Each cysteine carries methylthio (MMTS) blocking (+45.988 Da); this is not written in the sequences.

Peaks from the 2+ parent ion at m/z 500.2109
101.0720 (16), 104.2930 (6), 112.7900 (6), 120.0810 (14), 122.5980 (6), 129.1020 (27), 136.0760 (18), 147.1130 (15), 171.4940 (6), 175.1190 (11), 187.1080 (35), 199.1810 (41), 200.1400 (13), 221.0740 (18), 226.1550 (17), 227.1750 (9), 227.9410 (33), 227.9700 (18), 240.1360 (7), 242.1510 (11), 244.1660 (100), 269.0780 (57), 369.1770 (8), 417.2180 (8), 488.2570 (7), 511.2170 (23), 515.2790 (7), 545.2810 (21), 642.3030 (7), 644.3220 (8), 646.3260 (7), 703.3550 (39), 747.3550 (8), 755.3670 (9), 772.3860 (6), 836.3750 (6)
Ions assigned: 269.0780: a2, 703.3550: y8, 545.2810: y6, 120.0810: imm(F), 175.1190: y1, 417.2180: y4, 488.2570: y5, 646.3260: y7
Match: CFGTGAAGNR 99%
Mods: only the fixed ones
Chemical formula: C39H62N14O13S2
Error: +1.0 ppm
Explained intensity: 25%
Bond coverage: 6 of 9
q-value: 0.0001
Observed mass: 998.407 Da
Order not shown by the fragments: C1-F2, A7-N9

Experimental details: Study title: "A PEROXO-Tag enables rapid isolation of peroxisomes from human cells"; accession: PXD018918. The sample was obtained from Homo sapiens. Peptides were produced with trypsin as the protease. What were the spectra measured on? Q Exactive HF-X.